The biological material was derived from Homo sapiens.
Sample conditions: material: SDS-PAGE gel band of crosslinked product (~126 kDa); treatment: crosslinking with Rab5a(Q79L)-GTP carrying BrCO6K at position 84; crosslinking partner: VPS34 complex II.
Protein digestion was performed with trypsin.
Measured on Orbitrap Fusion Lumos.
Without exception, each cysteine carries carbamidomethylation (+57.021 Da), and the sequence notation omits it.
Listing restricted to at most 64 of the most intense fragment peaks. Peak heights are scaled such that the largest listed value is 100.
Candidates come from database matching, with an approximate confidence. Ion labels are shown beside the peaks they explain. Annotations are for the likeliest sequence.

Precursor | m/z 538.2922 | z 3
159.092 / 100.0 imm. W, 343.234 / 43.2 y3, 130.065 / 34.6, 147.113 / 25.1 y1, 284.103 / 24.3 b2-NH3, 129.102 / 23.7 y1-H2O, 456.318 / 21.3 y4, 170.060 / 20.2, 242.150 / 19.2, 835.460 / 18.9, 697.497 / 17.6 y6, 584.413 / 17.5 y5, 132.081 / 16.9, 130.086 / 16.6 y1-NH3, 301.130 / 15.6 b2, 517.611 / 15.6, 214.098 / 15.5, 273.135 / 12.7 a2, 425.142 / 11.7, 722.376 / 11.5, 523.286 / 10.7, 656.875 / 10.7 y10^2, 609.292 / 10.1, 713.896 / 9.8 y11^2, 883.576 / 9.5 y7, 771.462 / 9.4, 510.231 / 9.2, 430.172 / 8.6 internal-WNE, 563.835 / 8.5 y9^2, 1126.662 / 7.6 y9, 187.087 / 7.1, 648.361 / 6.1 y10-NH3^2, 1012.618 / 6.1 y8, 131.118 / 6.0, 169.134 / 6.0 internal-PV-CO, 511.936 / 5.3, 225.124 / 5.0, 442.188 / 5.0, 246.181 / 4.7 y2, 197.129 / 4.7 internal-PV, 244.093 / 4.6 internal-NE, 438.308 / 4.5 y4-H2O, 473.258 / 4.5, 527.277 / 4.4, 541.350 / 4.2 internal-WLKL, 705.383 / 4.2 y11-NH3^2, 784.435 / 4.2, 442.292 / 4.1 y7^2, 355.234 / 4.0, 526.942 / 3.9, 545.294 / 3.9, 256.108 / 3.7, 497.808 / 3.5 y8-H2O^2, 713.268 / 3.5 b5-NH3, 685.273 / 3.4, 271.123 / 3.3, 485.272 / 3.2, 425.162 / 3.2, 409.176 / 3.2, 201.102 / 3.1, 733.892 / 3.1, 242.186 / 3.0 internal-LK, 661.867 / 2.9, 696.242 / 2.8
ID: WNWNEWLKLPVK
Match confidence: 99%
Runners-up: none
Modified residues: none | Elemental formula: C80H113N19O17 | Monoisotopic mass: 1611.8562 Da | Mass error: -0.9 ppm | Cleavages seen: 11 of 11 | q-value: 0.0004 | Taxon: Homo sapiens | Residues whose order the peaks leave open: none